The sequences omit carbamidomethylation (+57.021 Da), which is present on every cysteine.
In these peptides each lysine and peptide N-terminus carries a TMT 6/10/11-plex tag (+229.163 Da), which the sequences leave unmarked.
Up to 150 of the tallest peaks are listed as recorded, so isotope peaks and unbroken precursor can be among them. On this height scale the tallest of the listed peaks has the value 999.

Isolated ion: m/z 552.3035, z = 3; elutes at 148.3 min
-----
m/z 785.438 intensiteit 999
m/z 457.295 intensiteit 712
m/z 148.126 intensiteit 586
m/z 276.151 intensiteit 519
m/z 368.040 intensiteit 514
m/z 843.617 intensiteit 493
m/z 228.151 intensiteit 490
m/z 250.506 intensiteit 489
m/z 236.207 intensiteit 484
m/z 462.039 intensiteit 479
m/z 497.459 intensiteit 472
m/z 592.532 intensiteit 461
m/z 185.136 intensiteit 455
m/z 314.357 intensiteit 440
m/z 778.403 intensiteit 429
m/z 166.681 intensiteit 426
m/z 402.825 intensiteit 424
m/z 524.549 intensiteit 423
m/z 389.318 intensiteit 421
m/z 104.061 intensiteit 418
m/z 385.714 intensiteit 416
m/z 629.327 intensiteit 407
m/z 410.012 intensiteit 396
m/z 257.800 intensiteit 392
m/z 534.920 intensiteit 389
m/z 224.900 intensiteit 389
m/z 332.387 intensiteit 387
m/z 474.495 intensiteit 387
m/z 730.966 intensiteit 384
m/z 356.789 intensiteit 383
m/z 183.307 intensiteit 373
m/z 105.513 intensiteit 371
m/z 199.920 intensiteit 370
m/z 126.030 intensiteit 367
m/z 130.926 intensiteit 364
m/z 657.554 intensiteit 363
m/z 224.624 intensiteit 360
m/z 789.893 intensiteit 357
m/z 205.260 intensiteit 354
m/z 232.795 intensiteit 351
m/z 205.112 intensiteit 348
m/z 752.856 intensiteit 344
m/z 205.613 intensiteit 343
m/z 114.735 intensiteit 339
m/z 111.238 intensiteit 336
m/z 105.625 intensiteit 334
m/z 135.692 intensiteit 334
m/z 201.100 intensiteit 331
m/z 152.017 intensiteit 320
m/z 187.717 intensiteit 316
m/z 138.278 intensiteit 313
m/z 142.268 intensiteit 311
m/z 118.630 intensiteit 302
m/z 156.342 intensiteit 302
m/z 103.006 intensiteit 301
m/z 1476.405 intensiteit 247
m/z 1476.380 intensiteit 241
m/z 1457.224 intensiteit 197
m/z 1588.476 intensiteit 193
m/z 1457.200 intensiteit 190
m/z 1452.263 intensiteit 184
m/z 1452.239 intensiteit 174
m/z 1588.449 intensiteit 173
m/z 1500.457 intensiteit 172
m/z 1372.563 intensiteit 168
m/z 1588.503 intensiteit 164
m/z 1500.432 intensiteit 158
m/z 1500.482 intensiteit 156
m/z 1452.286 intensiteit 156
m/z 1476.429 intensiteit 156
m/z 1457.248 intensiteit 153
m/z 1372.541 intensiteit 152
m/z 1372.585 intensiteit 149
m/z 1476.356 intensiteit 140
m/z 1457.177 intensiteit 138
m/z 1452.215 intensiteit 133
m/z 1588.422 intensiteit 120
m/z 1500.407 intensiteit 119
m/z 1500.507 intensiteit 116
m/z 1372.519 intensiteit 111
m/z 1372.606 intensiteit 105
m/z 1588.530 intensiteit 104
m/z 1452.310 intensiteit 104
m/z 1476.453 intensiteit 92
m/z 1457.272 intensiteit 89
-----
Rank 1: INVNDLQDEIPR (prob. 90%)
Molecular formula: C68[13C]4H120N19[15N]O24; Theoretical neutral mass: 1653.8889 Da; Precursor error: -0.1 ppm; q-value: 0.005; Order not fixed by the main ion series: I1-N2, V3-D5, L6-Q7, D8-R12
Identified fragments:
* 785.438 = b5
* 457.295 = b2
* 629.327 = y5

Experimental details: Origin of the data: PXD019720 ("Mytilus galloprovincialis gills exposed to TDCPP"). Taxon: Mytilus galloprovincialis. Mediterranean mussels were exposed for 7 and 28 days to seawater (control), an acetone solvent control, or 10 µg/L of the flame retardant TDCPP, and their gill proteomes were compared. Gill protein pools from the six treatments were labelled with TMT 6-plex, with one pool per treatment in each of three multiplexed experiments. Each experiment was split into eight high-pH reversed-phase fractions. Sample details: run type: fraction series; material: gills; mixed conditions: control, solvent control (acetone) and TDCPP 10 µg/L at 7 and 28 days; extract: high pH reversed-phase peptide fraction; fraction: fraction 3. Proteolysis: trypsin. The mass spectrometer used for acquisition was LTQ Orbitrap Elite.